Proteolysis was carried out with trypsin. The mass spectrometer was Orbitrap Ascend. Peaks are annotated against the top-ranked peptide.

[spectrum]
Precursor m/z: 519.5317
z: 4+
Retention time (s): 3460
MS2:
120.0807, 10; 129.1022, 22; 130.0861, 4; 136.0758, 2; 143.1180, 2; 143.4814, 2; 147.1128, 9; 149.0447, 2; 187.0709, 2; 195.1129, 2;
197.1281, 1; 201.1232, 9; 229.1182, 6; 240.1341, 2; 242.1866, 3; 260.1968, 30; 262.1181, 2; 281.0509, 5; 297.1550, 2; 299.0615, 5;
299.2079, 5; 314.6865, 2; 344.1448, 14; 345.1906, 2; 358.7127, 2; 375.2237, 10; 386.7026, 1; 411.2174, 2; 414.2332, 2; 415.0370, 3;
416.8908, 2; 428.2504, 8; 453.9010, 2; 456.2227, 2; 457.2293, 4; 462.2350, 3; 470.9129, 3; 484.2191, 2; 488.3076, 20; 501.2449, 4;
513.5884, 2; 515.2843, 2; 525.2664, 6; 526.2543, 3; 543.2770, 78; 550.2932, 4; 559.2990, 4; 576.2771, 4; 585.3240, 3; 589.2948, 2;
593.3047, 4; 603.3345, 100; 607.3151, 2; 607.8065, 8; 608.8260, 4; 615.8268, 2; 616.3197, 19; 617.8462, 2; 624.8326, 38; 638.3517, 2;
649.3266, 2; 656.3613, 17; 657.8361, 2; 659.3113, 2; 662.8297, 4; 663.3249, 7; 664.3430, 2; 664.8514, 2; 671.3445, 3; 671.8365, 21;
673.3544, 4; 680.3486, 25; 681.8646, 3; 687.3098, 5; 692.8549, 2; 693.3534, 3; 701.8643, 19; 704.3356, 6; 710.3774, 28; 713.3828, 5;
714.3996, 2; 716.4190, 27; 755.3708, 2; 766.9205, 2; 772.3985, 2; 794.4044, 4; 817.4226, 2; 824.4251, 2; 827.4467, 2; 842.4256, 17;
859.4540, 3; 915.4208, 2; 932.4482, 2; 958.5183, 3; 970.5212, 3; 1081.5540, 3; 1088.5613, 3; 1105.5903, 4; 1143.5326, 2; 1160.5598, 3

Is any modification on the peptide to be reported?
No.

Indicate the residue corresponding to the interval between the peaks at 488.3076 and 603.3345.
The spacing comes out at 115.0269. That corresponds to aspartate (D), residue mass 115.0269.

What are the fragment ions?
147.1128 y1
260.1968 y2
375.2237 y3
488.3076 y4
603.3345 y5
716.4190 y6
358.7127 y6++
958.5183 y8
1105.5903 y9
681.8646 y11++
710.3774 y12++
766.9205 y13++
824.4251 y14++
299.2079 b3
428.2504 b4
543.2770 b5
656.3613 b6
713.3828 b7
842.4256 b8
970.5212 b9
559.2990 b10++
616.3197 b11++
411.2174 b11+++
680.3486 b12++
453.9010 b12+++
794.4044 b14++
129.1022 y1-H2O
130.0861 y1-NH3
242.1866 y2-H2O
585.3240 y5-H2O
827.4467 y7-NH3
414.2332 y7-NH3++
1088.5613 y9-NH3
608.8260 y10-NH3++
673.3544 y11-NH3++
701.8643 y12-NH3++
525.2664 b5-H2O
526.2543 b5-NH3
638.3517 b6-H2O
550.2932 b10-H2O++
607.3151 b11-H2O++
607.8065 b11-NH3++
671.3445 b12-H2O++
671.8365 b12-NH3++
515.2843 a5
187.0709 int(GE)
201.1232 int(DL-CO)
229.1182 int(DL)
262.1181 int(FN)
344.1448 int(DLD)
457.2293 int(LDLD)
462.2350 int(GEKF)
120.0807 immonium F

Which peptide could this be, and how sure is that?
KGIEDLGEKFNQLDLDLK - 99%

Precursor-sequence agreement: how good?
From the calculated m/z, 519.5309, an error of +1.5 ppm follows.

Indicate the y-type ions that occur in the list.
y1, y2, y3, y4, y5, y6, y8, y9, y11, y12, y13 and y14.

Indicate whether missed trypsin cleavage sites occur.
2: after K1 and K9.

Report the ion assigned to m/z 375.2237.
The peak at m/z 375.2237 belongs to y3, i.e. the last 3 residues (DLK), charge 1+.